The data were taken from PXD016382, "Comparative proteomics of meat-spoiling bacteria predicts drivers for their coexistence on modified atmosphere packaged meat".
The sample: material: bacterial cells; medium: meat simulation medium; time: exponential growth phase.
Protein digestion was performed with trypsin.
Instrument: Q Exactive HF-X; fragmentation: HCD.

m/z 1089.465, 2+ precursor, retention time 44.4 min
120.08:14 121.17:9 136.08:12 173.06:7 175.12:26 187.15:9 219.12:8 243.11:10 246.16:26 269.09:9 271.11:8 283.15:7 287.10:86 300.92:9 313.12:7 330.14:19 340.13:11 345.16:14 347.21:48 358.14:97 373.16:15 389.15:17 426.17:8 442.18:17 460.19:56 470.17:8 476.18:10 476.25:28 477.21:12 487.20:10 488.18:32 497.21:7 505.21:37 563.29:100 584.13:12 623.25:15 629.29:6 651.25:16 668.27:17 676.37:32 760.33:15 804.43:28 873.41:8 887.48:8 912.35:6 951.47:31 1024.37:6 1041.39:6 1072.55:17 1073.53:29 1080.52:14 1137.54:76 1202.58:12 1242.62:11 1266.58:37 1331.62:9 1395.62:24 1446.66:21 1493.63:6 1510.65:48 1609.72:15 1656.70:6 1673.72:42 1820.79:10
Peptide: DGNAFYDEEGEM[+15.9949]QLSETAR (very high, 99%)
Modifications: oxidation on M12 | Molecular formula: C89H132N24O38S | Calculated mass: 2176.8855 Da | Intensity explained: 79% | Bonds covered: 17 of 18 | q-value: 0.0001 | From protein: Glutamine synthetase (glnA, A0AAW9JX88) | Location: 254-272 | Species: Carnobacterium maltaromaticum | Measured neutral mass: 2176.915 Da | Residues the ladder does not order: D1-G2
Interpreted peaks:
120.08	immonium F
136.08	immonium Y
173.06	b2
175.12	y1
219.12	internal-AF
243.11	internal-GNA
246.16	y2
269.09	b3-H2O
287.10	b3
330.14	a4
340.13	b4-H2O
347.21	y3
358.14	b4
426.17	internal-FYD
476.25	y4
487.20	b5-H2O
488.18	b5-NH3
497.21	internal-AFYD
505.21	b5
563.29	y5
651.25	b6-NH3
668.27	b6
676.37	y6
804.43	y7
912.35	b8
951.47	y8
1024.37	b9-NH3
1041.39	b9
1073.53	y10-CH4SO
1080.52	y9
1137.54	y10
1202.58	y11-CH4SO
1266.58	y11
1331.62	y12-CH4SO
1395.62	y12
1446.66	y13-CH4SO
1493.63	y13-NH3
1510.65	y13
1609.72	y14-CH4SO
1656.70	y14-NH3
1673.72	y14
1820.79	y15